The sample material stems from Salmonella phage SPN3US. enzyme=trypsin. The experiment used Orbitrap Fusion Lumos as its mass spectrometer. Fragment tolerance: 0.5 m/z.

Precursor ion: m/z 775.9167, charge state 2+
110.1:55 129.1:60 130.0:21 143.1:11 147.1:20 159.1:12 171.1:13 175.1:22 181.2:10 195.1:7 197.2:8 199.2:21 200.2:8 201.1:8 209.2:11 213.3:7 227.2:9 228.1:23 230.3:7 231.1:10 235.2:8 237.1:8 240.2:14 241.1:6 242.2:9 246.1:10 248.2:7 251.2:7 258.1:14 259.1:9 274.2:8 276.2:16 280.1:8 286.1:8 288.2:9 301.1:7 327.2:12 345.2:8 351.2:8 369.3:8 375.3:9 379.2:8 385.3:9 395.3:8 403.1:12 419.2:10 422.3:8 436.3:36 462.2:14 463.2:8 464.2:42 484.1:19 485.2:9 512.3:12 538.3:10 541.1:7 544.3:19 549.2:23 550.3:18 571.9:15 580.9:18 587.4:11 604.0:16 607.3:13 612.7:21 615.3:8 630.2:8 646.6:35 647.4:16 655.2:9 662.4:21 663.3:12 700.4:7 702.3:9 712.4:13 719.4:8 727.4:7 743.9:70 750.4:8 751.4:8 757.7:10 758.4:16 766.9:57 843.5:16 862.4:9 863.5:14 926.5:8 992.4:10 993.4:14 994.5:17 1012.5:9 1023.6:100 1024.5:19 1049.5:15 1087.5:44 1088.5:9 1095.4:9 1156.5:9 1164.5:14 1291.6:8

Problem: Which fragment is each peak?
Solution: y1 (175.1) | y2 (274.2) | y3 (345.2) | y5 (607.3) | y7 (843.5) | y7^2 (422.3) | y9 (1087.5) | y10^2 (612.7) | y11^2 (662.4) | y12^2 (719.4) | b2 (228.1) | b3 (327.2) | b4 (464.2) | b8-18 (926.5) | a4 (436.3) | b5-17 or y9^2 (544.3) | parent-18^2 (766.9) | H immonium (110.1) | y9+i (1088.5)

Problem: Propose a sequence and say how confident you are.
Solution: INVHPM(ox)HVYVAVR
Est. probability: 98%
Competing matches: none close